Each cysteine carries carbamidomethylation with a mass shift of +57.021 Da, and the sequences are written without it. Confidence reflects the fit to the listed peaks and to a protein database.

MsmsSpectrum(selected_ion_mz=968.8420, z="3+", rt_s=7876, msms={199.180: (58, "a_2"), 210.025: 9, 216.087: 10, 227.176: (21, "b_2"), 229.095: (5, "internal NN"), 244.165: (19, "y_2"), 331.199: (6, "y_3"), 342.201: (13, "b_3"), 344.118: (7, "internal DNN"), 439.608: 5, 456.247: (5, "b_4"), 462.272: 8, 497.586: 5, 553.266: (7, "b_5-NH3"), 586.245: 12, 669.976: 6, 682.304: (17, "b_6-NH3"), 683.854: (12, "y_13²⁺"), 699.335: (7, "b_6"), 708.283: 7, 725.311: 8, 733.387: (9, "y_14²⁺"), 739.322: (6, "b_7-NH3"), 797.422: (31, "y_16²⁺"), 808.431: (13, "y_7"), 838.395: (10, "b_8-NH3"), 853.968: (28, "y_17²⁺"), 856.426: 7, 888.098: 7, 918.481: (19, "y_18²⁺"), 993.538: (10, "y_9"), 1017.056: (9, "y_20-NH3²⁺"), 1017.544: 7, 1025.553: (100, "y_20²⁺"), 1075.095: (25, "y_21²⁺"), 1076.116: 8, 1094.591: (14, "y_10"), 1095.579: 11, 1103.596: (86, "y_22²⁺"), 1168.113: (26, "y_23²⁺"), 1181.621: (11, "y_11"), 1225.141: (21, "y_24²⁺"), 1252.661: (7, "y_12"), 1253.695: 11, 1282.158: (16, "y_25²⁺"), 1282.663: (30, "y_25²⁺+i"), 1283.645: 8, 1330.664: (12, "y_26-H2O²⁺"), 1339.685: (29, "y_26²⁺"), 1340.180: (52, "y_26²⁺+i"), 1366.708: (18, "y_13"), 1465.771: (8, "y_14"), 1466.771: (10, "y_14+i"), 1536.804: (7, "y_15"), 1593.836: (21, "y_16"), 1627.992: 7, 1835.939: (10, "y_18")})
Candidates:
1. ILDNNEGVLTELGAVNASTGKYTGRSPK, 99%
Mods: none
Chemical formula: C124H206N36O44
Mass error: +1.8 ppm
Intensity explained: 86%
Bond coverage: 20 of 27
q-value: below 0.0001
Observed mass: 2903.504 Da

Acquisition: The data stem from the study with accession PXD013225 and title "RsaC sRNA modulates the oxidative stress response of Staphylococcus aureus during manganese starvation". Taxon: Staphylococcus aureus. Digestion protease: trypsin.